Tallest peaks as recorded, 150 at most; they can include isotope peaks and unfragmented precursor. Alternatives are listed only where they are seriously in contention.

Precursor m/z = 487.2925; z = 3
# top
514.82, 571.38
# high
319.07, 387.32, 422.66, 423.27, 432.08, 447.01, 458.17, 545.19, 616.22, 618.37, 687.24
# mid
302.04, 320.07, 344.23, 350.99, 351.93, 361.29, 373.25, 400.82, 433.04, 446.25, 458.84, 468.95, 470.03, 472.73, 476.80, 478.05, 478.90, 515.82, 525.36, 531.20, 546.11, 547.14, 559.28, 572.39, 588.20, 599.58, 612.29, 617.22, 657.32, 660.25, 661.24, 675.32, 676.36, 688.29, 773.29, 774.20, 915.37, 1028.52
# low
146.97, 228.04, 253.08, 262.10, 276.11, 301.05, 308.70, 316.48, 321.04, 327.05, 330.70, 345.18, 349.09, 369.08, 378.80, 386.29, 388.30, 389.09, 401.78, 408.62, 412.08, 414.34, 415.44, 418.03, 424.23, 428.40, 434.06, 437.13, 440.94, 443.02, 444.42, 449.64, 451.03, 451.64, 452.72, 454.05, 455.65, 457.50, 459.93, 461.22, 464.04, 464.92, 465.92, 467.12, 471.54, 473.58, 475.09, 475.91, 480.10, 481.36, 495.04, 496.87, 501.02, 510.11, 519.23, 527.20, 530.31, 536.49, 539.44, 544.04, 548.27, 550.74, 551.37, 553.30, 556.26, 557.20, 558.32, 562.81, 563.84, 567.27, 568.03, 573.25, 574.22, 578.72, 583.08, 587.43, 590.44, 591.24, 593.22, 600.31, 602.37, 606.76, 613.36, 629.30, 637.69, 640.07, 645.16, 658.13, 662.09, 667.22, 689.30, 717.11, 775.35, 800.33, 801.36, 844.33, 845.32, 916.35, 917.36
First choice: (cam)-LRYGLLAAILGDK [60%]
Peaks accounted for: y3-NH3 302.04; y3 319.07; y7(2+) 344.23; b6(2+) 387.32; y8(2+) 400.82; b7(2+) 422.66; y4 432.08; y4 13C 433.04; b8(2+) 458.17; y10-H2O(2+) 476.80; b9(2+) 514.82; y5-H2O 527.20; y5 545.19; y5 13C 546.11; b4 547.14; b4 13C 548.27; b10(2+) 571.38; y6 616.22; y6 13C 617.22; b5 660.25; b5 13C 661.24; y7 687.24; y7 13C 688.29; b6 773.29; b6 13C 774.20; y8 800.33; y8 13C 801.36; b7 844.33; b7 13C 845.32; b8 915.37; b8 13C 916.35; b9 1028.52

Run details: Experimental condition: material: liver. Digestion enzyme: trypsin. Fragmented by CID. Fragments were measured at unit resolution, so match them within 0.5 m/z.